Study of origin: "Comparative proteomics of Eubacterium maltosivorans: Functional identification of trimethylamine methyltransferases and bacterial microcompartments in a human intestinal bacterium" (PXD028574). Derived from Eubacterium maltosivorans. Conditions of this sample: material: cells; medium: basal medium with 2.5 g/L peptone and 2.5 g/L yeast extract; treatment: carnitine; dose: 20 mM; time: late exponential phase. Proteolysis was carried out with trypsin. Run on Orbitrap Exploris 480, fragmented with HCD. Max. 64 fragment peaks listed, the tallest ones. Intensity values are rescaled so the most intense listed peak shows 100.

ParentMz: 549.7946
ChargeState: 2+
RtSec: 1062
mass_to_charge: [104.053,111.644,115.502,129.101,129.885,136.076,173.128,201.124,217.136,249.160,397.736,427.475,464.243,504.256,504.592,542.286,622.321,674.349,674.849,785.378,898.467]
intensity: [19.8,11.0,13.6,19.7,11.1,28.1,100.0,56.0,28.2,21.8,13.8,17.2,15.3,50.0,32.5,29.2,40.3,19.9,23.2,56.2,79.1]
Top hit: TVLYGTGPYK
Certainty: 0.90
Runners-up: none close
Share of listed intensity explained: 60%
Bond coverage: 4 of 9
Source protein: ABC transporter substrate-binding protein (CPZ25_008150, A0A4P9C9G0)
Protein positions: 202-211
Protein's organism: Eubacterium maltosivorans
Ion assignments: 129.101 y1-H2O | 136.076 immonium Y | 173.128 a2 | 201.124 b2 | 464.243 y4 | 622.321 y6 | 674.349 b7-H2O | 785.378 y7 | 898.467 y8